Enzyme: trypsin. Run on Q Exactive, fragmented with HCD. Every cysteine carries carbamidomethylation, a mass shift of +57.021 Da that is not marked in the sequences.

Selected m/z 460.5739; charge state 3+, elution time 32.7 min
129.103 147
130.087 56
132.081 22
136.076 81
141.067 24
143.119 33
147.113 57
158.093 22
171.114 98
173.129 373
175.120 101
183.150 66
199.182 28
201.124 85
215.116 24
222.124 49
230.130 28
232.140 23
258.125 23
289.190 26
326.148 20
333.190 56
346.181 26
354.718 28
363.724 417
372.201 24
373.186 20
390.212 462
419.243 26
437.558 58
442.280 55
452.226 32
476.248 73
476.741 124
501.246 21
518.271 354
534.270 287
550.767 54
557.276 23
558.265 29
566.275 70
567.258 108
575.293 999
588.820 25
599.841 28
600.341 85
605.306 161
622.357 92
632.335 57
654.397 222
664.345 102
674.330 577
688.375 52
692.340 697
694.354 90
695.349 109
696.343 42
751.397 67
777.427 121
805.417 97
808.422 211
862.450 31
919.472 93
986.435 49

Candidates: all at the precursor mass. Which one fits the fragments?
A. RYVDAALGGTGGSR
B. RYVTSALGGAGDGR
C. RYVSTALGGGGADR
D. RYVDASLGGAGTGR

D, that is, RYVDASLGGAGTGR.

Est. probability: 99%
Fragment ions:
* 136.076 = imm. Y
* 143.119 = internal LG-CO
* 158.093 = y_1-NH3
* 171.114 = internal LG
* 173.129 = internal SL-CO
* 175.120 = y_1
* 201.124 = internal SL
* 215.116 = y_2-NH3
* 222.124 = y_5-H2O++
* 232.140 = y_2
* 333.190 = y_3
* 372.201 = y_4-H2O
* 373.186 = y_4-NH3
* 390.212 = y_4
* 419.243 = b_3
* 501.246 = y_6-NH3
* 518.271 = y_6
* 534.270 = b_4
* 557.276 = y_7-H2O
* 558.265 = y_7-NH3
* 566.275 = b_12-NH3++
* 575.293 = y_7
* 605.306 = b_5
* 664.345 = a_6
* 674.330 = b_6-H2O
* 688.375 = y_8
* 692.340 = b_6
* 777.427 = a_7
* 805.417 = b_7
* 862.450 = b_8
* 919.472 = b_9